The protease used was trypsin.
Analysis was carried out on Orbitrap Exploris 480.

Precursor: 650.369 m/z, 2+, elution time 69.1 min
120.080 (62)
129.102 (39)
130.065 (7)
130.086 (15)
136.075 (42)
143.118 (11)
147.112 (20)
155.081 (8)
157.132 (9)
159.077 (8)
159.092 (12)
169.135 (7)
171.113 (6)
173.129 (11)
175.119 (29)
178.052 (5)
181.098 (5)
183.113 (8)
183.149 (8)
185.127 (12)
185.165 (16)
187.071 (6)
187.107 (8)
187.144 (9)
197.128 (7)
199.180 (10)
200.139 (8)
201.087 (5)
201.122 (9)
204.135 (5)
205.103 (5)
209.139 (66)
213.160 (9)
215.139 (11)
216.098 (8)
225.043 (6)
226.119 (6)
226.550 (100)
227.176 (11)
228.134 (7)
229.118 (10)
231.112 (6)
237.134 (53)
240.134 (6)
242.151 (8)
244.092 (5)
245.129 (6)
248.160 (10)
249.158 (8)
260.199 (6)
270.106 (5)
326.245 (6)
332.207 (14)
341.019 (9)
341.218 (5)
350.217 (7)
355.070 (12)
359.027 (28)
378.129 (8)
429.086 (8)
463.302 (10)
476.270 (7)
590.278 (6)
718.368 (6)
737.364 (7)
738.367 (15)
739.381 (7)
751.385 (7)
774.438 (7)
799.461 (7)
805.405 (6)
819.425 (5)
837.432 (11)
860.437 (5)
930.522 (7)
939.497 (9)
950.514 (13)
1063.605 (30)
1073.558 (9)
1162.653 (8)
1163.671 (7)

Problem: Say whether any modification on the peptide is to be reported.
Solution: Nope.

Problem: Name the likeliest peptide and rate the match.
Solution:
1. HVLIVFDDLTK - 99%

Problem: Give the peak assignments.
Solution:
m/z 120.080: immonium F
m/z 129.102: y1-H2O
m/z 130.086: y1-NH3
m/z 147.112: y1
m/z 209.139: a2
m/z 237.134: b2
m/z 248.160: y2
m/z 326.245: internal VLI
m/z 332.207: b3-H2O
m/z 350.217: b3
m/z 378.129: internal FDD
m/z 463.302: b4
m/z 476.270: y4
m/z 738.367: y6
m/z 819.425: y7-H2O
m/z 837.432: y7
m/z 939.497: b8
m/z 950.514: y8
m/z 1063.605: y9
m/z 1162.653: y10

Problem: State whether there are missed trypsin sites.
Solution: It has none.